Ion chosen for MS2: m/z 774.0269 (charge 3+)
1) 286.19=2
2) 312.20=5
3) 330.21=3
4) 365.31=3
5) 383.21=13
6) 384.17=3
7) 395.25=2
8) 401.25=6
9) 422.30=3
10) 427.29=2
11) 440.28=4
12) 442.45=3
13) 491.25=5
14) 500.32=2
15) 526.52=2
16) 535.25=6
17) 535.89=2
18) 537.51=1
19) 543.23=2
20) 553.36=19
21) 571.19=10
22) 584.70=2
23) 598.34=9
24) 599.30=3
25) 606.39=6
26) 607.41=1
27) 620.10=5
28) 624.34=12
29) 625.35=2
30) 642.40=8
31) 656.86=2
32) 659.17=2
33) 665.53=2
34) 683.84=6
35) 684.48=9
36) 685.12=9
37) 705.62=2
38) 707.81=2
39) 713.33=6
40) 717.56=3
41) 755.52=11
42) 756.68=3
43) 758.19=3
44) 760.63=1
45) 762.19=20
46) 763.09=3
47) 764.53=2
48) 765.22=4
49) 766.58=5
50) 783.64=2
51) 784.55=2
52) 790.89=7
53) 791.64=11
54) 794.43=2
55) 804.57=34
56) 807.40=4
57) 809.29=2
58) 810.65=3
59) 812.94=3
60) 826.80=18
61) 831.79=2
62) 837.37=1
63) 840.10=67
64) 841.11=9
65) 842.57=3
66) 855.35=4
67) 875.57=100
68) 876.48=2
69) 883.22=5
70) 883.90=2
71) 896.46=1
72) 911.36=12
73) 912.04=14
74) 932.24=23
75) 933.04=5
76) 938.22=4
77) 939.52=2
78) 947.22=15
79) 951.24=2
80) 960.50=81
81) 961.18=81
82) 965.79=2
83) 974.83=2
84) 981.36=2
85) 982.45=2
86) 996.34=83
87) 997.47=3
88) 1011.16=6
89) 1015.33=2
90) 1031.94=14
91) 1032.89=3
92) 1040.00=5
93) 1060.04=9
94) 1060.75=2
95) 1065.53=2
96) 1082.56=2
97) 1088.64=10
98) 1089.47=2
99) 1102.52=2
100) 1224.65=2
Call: GSGGAAGLAAAAVQAADREPS[+79.9663]QER
Confidence in the match: very strong, 99%
Calculated monoisotopic mass: 2319.0605 Da; Error: -0.7 ppm; Intensity explained: 67%; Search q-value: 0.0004; Neutral mass: 2319.059 Da; Order not shown by the fragments: G1-S2, V13-A16, R18-E19, P20-R24
Marked peaks: b5-H2O (312.20), b5 (330.21), b6-H2O (383.21), b6-H2O isotope (384.17), b6 (401.25), b7-H2O (440.28), y9-H3PO4++ (535.25), b8-H2O (553.36), b8 (571.19), y5-H3PO4 (598.34), b9-H2O (624.34), b9-H2O isotope (625.35), b9 (642.40), b10 (713.33), y14-H3PO4++ or y23+++ (755.52), y15-H3PO4++ (790.89), y14++ (804.57), y6-H2O (807.40), b19++ (812.94), y16-H3PO4++ (826.80), y15++ (840.10), b12 (855.35), y16++ (875.57), y18-H3PO4++ (911.36), y17++ (932.24), y19-H3PO4++ (947.22), y18++ (960.50), y7 (981.36), y19++ (996.34), y21-H3PO4++ (1011.16), y20++ (1031.94), y21++ (1060.04), y22++ (1088.64), b16 (1224.65)

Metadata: Experimental condition: organism: Chlamydomonas reinhardtii; material: cells; genotype: wild type; medium: photoautotrophic, nitrogen-deficient, air with 5% CO2. Digested with trypsin. Tandem mass spectra were obtained on LTQ Orbitrap. Fragment masses are of low resolution, good to about 0.5 m/z.